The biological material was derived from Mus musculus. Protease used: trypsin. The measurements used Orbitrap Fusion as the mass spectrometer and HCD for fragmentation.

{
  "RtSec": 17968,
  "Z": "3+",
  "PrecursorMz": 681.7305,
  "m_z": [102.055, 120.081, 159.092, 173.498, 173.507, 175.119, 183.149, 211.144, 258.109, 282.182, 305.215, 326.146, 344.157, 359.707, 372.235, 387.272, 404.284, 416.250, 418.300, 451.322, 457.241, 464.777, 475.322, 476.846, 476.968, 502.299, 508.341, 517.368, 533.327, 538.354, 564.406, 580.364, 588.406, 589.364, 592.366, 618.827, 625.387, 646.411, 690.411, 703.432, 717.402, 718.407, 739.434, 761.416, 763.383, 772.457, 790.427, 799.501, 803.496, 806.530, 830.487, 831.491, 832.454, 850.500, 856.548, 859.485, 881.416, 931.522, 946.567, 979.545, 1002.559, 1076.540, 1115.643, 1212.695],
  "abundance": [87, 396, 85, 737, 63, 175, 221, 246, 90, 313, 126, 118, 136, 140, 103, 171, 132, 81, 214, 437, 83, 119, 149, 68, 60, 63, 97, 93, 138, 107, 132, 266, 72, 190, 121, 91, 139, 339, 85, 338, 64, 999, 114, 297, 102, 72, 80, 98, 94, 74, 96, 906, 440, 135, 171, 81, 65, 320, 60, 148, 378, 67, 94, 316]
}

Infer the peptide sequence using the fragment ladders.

For the precursor at m/z 681.7305 in charge state 3+, the neutral mass is 2042.170 Da.

Stepping through the y ions from the C-terminus, beginning from water plus a proton (19.018):
y1 175.119: +156.101 = R
y3 387.272: +212.153 = a gap that fits L/I + V (order open)
y4 502.299: +115.027 = D
y? 761.416: +259.117 = a gap that fits C(+57.02) + V, or M + Q (order open)
y? 832.454: +71.038 = A
y? 931.522: +99.068 = V
y? 1002.559: +71.037 = A
y? 1115.643: +113.084 = L/I
y? 1212.695: +97.052 = P
MH+ minus the last y ion: 830.48 = a gap, left open

Take a proton (1.007) as the start and read the b series from the N-terminus:
b1 418.300: +417.293 = L/I with the terminal +304.21
b2 475.322: +57.022 = G
b3 589.364: +114.042 = N
b4 718.407: +129.043 = E
b5 831.491: +113.084 = L/I

Together the steps give [+304.2071]-LGNELPLAVA[gap 259.117]D[gap 212.153]R, with each open stretch written as its mass. Mass does not tell L from I, so L stands for either.

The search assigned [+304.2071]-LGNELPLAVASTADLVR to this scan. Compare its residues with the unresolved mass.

259.117 = STA (calculated 259.117)
212.153 = LV (calculated 212.152)
The whole peptide comes to 2042.170 Da, against 2042.170 measured.

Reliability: very high, 99%
Peak identities: 102.055 E immonium; 175.119 y1; 282.182 int PLA; 305.215 cleaved tag; 387.272 y3; 418.300 b1; 475.322 b2; 502.299 y4; 589.364 b3; 690.411 a4; 718.407 b4; 761.416 y7; 803.496 a5; 831.491 b5; 832.454 y8; 931.522 y9; 1002.559 y10; 1115.643 y11; 1212.695 y12